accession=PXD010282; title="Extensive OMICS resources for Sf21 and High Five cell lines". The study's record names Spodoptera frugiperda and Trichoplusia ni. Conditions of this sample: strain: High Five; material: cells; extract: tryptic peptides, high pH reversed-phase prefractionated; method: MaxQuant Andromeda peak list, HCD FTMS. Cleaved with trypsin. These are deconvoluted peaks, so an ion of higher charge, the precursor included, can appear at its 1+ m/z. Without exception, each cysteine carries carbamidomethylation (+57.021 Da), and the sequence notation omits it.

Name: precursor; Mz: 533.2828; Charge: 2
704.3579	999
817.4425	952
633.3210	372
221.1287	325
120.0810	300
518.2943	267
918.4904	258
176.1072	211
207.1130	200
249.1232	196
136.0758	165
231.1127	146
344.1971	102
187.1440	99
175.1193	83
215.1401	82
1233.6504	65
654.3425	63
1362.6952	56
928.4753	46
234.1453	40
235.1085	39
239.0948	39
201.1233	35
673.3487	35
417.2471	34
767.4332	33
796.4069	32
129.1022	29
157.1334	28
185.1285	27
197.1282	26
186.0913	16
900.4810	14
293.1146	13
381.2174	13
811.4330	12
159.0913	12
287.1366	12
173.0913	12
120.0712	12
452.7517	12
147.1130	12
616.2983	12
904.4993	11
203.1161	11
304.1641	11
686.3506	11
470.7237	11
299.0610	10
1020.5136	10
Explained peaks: 175.1193 (y1) | 304.1641 (y2) | 417.2471 (y3) | 518.2943 (y4) | 633.3210 (y5) | 704.3579 (y6) | 817.4425 (y7) | 918.4904 (y8) | 249.1232 (b2) | 287.1366 (y2-17) | 616.2983 (y5-17) | 686.3506 (y6-18) | 900.4810 (y8-18) | 231.1127 (b2-18) | 344.1971 (b3-18) | 221.1287 (a2) | 157.1334 (IA-28 internal) | 185.1285 (IA internal) | 187.1440 (TI-28 internal) | 197.1282 (TI-18 internal) | 215.1401 (TI internal) | 120.0810 (imm F)
Best match: FTIADTLER
Posterior probability: 99%
Formula: C47H76N12O16
Precursor error: +0.8 ppm
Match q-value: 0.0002
Stretches of unproven order: none